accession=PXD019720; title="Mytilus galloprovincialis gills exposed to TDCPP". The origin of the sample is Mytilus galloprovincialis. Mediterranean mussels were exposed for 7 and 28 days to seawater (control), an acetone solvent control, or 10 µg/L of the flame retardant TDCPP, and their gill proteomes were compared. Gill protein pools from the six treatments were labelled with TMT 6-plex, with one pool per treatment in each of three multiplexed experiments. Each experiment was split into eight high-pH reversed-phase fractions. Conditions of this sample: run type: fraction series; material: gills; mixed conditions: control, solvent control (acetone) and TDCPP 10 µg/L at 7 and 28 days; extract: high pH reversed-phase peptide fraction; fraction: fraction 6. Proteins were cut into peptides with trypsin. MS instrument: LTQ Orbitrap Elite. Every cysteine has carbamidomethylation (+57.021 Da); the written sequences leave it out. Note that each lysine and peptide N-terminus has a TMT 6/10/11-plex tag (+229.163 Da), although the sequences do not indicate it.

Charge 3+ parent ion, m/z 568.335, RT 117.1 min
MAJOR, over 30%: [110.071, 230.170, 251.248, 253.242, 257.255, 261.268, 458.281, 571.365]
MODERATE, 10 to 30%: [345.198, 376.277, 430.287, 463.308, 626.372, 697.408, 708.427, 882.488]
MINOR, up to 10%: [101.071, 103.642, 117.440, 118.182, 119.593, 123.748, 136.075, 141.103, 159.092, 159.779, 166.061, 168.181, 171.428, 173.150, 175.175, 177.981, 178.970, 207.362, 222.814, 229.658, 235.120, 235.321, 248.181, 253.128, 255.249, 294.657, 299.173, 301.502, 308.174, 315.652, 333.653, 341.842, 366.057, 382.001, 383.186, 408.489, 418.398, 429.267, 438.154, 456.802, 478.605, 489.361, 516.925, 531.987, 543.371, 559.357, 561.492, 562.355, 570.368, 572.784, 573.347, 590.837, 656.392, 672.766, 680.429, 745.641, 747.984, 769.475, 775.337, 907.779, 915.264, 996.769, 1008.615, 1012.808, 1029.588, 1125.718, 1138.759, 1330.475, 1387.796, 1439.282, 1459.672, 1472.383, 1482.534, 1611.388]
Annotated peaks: y1+ +K = 376.277, y2+ +S = 463.308, y3+ +Y = 626.372, y4+ +A = 697.408, y6+ +GQ = 882.488, b1+ +D = 345.198, b2+ +L = 458.281, b3+ +I = 571.365, b4+ +H = 708.427, a2+ = 430.287, a3+ = 543.371, a4+ = 680.429, LGQ internal = 299.173, HLG internal = 308.174, Imm-Q = 101.071, Imm-H = 110.071, Imm-Y = 136.075, tag ion = 230.170
Proposed peptide: DLIHLGQAYSK (0.99)
PTMs: only the fixed ones | Chemical formula: C72[13C]8H129N17[15N]2O21 | Theoretical neutral mass: 1701.9820 Da | Cleavages seen: 9 of 10 | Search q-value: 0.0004 | Protein: Uncharacterized protein (MGAL_10B026829, A0A8B6HMS4) | Residues whose order the peaks leave open: G6-Q7